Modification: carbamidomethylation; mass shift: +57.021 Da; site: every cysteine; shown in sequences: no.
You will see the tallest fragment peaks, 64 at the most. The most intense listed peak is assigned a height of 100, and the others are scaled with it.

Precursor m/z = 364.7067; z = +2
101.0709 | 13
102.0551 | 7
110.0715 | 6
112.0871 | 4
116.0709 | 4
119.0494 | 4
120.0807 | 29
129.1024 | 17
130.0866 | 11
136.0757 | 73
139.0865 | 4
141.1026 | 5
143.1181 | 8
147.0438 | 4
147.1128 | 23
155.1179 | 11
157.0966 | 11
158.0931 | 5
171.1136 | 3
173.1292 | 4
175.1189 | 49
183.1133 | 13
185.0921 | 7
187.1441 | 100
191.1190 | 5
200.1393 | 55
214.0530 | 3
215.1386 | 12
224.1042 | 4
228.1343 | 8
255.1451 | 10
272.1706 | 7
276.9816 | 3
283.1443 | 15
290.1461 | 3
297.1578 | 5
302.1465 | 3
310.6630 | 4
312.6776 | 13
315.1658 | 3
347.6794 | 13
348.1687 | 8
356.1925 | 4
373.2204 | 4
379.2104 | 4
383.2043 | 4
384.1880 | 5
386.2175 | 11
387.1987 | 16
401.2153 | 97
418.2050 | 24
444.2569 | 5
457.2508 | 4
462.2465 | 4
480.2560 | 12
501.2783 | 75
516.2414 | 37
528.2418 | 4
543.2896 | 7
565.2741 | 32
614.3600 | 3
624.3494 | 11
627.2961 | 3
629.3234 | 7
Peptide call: NLGATPR, probability 0.99
Modifications: none | Calculated mass: 727.3977 Da | Error: +1.6 ppm | Bond coverage: 6 of 6 | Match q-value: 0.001 | Protein's organism: Homo sapiens | Order taken from the database: none
Ion assignments:
112.0871,immonium R-NH3
158.0931,y1-NH3
175.1189,y1
200.1393,a2
228.1343,b2
255.1451,y2-NH3
272.1706,y2
356.1925,b4
373.2204,y3
444.2569,y4
501.2783,y5
614.3600,y6

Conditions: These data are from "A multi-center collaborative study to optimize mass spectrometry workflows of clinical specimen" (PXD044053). Species of origin: Homo sapiens. Proteins were proteolysed with trypsin. Ions fragmented via HCD.